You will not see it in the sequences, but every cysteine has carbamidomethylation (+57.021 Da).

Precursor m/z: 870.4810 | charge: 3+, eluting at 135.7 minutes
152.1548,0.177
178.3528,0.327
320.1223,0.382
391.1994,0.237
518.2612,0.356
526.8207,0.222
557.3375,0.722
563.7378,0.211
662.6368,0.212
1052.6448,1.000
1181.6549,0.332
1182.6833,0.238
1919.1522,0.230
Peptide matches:
  GFDVVIIDEAAQAVEPATLIPLATR | 60%
  another sequence or form | 40%
Fragment assignments:
152.1548,0.177 [?]
178.3528,0.327 [?]
320.1223,0.382 [b3]
391.1994,0.237 [?]
518.2612,0.356 [b5]
526.8207,0.222 [y10++]
557.3375,0.722 [y5]
563.7378,0.211 [?]
662.6368,0.212 [?]
1052.6448,1.000 [y10]
1181.6549,0.332 [?]
1182.6833,0.238 [?]
1919.1522,0.230 [?]

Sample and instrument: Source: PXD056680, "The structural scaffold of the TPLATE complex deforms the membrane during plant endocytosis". Species sampled: Arabidopsis thaliana. Purified TPLATE complex crosslinked with DSSO in solution, reduced, alkylated, Trypsin/LysC digested; nanoLC on 50 cm μPAC C18 column, Orbitrap Fusion Lumos data-dependent acquisition with stepped HCD. Digest: trypsin.